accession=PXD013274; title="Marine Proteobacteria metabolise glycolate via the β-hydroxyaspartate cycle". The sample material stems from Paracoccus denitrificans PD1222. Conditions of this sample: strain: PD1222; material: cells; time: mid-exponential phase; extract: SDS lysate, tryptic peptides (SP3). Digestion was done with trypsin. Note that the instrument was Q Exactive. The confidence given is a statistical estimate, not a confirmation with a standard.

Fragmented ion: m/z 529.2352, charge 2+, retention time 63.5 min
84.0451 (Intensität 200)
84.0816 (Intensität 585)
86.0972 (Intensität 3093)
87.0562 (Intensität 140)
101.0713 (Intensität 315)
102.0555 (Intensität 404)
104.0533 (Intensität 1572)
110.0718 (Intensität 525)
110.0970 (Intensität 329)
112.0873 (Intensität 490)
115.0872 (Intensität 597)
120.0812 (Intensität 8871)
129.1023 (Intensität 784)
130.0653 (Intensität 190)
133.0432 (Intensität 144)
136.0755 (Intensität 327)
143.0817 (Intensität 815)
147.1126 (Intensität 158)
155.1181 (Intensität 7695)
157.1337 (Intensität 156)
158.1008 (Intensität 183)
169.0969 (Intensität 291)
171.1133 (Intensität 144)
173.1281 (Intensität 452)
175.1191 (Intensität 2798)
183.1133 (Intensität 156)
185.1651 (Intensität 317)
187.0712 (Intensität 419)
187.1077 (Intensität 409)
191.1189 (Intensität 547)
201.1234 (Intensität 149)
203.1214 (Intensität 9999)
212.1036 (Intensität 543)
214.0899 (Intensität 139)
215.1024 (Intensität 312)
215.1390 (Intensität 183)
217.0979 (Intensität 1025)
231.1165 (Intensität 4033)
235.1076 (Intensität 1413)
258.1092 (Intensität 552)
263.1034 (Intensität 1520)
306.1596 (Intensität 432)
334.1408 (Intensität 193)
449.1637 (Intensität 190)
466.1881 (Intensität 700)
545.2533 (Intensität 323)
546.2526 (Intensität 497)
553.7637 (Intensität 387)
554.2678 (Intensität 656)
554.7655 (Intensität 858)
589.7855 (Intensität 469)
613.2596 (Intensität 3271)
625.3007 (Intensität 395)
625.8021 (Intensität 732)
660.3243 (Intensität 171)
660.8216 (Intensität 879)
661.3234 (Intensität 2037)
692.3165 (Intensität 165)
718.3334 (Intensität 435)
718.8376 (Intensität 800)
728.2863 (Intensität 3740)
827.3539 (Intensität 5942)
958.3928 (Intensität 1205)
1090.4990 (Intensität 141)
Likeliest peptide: VMVDFC[Carbamidomethyl]MR
Confidence in the match: confident
Formula: C44H72N12O12S3; Monoisotopic mass: 1056.4555 Da; Error: +0.3 ppm; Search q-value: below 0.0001; From protein: Ferrochelatase (hemH, A1B576); Precursor neutral mass: 1056.456 Da; Residues whose order the peaks leave open: none
Annotated peaks:
84.0451 (Intensität 200) <unknown>
84.0816 (Intensität 585) <unknown>
86.0972 (Intensität 3093) <unknown>
87.0562 (Intensität 140) <unknown>
101.0713 (Intensität 315) <unknown>
102.0555 (Intensität 404) <unknown>
104.0533 (Intensität 1572) <imm M>
110.0718 (Intensität 525) <unknown>
110.0970 (Intensität 329) <unknown>
112.0873 (Intensität 490) <imm R-NH3>
115.0872 (Intensität 597) <unknown>
120.0812 (Intensität 8871) <imm F>
129.1023 (Intensität 784) <unknown>
130.0653 (Intensität 190) <unknown>
133.0432 (Intensität 144) <imm C(cam)>
136.0755 (Intensität 327) <unknown>
143.0817 (Intensität 815) <unknown>
147.1126 (Intensität 158) <unknown>
155.1181 (Intensität 7695) <unknown>
157.1337 (Intensität 156) <unknown>
158.1008 (Intensität 183) <unknown>
169.0969 (Intensität 291) <unknown>
171.1133 (Intensität 144) <unknown>
173.1281 (Intensität 452) <unknown>
175.1191 (Intensität 2798) <y1>
183.1133 (Intensität 156) <unknown>
185.1651 (Intensität 317) <unknown>
187.0712 (Intensität 419) <unknown>
187.1077 (Intensität 409) <internal VD-CO>
191.1189 (Intensität 547) <unknown>
201.1234 (Intensität 149) <unknown>
203.1214 (Intensität 9999) <a2>
212.1036 (Intensität 543) <unknown>
214.0899 (Intensität 139) <unknown>
215.1024 (Intensität 312) <internal VD>
215.1390 (Intensität 183) <unknown>
217.0979 (Intensität 1025) <unknown>
231.1165 (Intensität 4033) <b2>
235.1076 (Intensität 1413) <internal DF-CO>
258.1092 (Intensität 552) <unknown>
263.1034 (Intensität 1520) <internal DF>
306.1596 (Intensität 432) <y2>
334.1408 (Intensität 193) <unknown>
449.1637 (Intensität 190) <y3-NH3>
466.1881 (Intensität 700) <y3>
545.2533 (Intensität 323) <unknown>
546.2526 (Intensität 497) <unknown>
553.7637 (Intensität 387) <unknown>
554.2678 (Intensität 656) <unknown>
554.7655 (Intensität 858) <unknown>
589.7855 (Intensität 469) <unknown>
613.2596 (Intensität 3271) <y4>
625.3007 (Intensität 395) <unknown>
625.8021 (Intensität 732) <unknown>
660.3243 (Intensität 171) <unknown>
660.8216 (Intensität 879) <unknown>
661.3234 (Intensität 2037) <unknown>
692.3165 (Intensität 165) <unknown>
718.3334 (Intensität 435) <unknown>
718.8376 (Intensität 800) <unknown>
728.2863 (Intensität 3740) <y5>
827.3539 (Intensität 5942) <y6>
958.3928 (Intensität 1205) <y7>
1090.4990 (Intensität 141) <unknown>